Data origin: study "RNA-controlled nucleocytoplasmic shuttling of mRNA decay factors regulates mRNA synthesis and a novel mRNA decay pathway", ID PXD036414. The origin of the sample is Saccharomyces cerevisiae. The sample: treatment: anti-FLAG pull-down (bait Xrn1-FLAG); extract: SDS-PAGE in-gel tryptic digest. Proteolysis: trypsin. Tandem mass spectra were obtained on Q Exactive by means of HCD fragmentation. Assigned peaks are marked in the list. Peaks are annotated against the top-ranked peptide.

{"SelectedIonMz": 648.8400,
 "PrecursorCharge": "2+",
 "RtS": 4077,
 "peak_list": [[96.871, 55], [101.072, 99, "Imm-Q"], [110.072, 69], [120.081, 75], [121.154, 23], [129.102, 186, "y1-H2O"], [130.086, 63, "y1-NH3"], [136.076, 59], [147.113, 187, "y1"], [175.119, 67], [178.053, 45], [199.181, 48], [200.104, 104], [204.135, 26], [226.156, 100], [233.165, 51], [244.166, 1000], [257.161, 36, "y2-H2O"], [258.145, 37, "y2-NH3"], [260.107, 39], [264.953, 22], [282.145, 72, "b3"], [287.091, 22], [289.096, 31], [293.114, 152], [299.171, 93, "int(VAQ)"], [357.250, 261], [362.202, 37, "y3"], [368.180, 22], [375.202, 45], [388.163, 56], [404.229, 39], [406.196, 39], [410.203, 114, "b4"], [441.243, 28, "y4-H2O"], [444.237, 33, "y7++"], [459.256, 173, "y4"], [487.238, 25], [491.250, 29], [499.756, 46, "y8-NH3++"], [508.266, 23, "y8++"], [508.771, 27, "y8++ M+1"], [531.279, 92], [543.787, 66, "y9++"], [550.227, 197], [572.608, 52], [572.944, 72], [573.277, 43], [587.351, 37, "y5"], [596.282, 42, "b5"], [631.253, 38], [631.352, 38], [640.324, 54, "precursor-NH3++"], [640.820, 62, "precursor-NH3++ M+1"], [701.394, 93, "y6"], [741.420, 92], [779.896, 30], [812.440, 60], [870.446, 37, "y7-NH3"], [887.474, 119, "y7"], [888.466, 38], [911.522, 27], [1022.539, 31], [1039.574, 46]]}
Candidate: [Gln->pyro-Glu]-QVAQWNKPSQK, secure, 99%
Mods: cyclisation to pyroglutamate on the N-terminus
Molecular formula: C58H89N17O17
Cleavages seen: 8 of 10
From protein: Ribosome biogenesis protein ERB1 (ERB1, Q04660)
Order taken from the database: Q1-V2, S9-Q10